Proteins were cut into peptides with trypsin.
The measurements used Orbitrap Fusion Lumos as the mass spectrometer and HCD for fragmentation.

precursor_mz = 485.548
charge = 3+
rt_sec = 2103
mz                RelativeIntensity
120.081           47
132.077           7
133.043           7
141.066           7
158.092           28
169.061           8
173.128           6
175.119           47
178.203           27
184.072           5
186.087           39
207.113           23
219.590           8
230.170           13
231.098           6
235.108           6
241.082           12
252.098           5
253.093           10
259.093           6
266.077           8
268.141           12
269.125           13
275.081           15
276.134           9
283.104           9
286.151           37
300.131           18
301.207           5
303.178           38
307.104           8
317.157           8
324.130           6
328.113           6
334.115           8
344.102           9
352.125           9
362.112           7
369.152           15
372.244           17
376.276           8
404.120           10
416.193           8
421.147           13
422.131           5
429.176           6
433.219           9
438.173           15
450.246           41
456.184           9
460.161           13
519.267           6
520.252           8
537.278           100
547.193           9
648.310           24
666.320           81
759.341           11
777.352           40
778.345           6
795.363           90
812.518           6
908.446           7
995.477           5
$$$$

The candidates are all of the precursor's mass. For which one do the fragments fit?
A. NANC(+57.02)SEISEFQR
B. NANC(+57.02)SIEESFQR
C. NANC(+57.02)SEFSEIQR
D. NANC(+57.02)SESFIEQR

Choice B, NANC(+57.02)SIEESFQR.

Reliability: very strong, 99%
Marked peaks: immonium F (120.081); immonium C(cam) (133.043); a2 (158.092); b2-17 (169.061); y1 (175.119); b2 (186.087); int(SF-28) (207.113); int(EE-28) (231.098); int(SF) (235.108); int(EE-18) (241.082); int(EE) (259.093); int(NC(+57.02)) (275.081); int(FQ) (276.134); b3-17 (283.104); y2-17 (286.151); b3 (300.131); y2 (303.178); int(NC(+57.02)S-18) (344.102); int(NC(+57.02)S) (362.112); y3-17 (433.219); y3 (450.246); b4 (460.161); y4-18 (519.267); y4-17 (520.252); y4 (537.278); b5 (547.193); y5-18 (648.310); y5 (666.320); y6-18 (777.352); y6 (795.363); y7 (908.446); y8 (995.477)